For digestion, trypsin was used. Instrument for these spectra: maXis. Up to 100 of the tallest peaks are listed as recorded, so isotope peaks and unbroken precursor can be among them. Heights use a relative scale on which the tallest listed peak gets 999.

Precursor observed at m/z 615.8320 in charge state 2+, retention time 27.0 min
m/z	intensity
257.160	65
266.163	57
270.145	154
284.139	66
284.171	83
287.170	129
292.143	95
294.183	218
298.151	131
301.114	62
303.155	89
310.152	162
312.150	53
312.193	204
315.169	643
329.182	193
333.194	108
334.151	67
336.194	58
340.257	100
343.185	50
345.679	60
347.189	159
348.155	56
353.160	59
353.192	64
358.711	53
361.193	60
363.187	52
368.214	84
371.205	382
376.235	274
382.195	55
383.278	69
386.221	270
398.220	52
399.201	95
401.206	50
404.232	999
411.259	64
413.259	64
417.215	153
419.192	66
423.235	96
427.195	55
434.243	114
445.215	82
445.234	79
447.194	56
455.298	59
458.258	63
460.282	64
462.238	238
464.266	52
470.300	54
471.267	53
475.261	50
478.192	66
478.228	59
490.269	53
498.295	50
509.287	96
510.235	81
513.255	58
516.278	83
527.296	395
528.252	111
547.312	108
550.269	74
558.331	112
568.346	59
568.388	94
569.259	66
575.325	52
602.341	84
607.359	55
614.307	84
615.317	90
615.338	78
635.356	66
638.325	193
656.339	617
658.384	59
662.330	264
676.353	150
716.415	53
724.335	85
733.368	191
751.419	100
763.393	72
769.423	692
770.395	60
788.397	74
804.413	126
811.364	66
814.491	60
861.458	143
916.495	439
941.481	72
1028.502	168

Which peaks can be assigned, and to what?
284.171: y2 +HK | 371.205: y3 +S | 527.296: y5 +GV | 656.339: y6 +E | 769.423: y7 +I | 916.495: y8 +F | 315.169: b3 +SNI | 462.238: b4 +F | 575.325: b5 +I | 266.163: y2-H2O | 353.192: y3-H2O | 509.287: y5-H2O | 638.325: y6-H2O | 751.419: y7-H2O | 445.215: b4-NH3 | 287.170: a3 | 434.243: a4

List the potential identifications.
SNIFIEGVSHK
Confidence in the match: 99%

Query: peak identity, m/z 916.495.
The annotation at m/z 916.495 is y8, which stands for the last 8 residues (FIEGVSHK), charge 1+.

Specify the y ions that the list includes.
y2, y3, y5, y6, y7 and y8.

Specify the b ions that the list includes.
b3, b4 and b5.